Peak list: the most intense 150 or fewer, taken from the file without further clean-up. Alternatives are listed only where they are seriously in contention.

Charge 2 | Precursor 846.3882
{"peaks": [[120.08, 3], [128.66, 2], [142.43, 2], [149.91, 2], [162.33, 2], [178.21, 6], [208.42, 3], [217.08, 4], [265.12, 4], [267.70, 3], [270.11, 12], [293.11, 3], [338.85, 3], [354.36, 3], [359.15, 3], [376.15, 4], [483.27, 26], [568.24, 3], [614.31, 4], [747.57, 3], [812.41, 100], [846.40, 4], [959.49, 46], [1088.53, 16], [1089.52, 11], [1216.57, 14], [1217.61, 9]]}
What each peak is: 483.27: y5 | 614.31: y6 +M | 812.41: y8 +PT | 959.49: y9 +F | 1088.53: y10 +E | 1216.57: y11 +Q | 217.08: b2 +DT | 270.11: b3-H2O | 120.08: Imm-F
Match: DTASTQEFPTMPGGPR
Estimated confidence: fairly confident, 90%
Modified residues: none
Elemental formula: C71H110N20O26S
Calculated mass: 1690.7621 Da
Observed mass: 1690.762 Da
Termini: one end was not made by the enzyme

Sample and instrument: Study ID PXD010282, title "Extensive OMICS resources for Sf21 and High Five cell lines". Organisms in this study: Spodoptera frugiperda and Trichoplusia ni. The sample: strain: High Five; material: cells; extract: tryptic peptides, high pH reversed-phase prefractionated; method: MaxQuant Andromeda peak list, HCD FTMS. The digest was prepared with trypsin. Note that fragments of known charge are reported as if singly charged.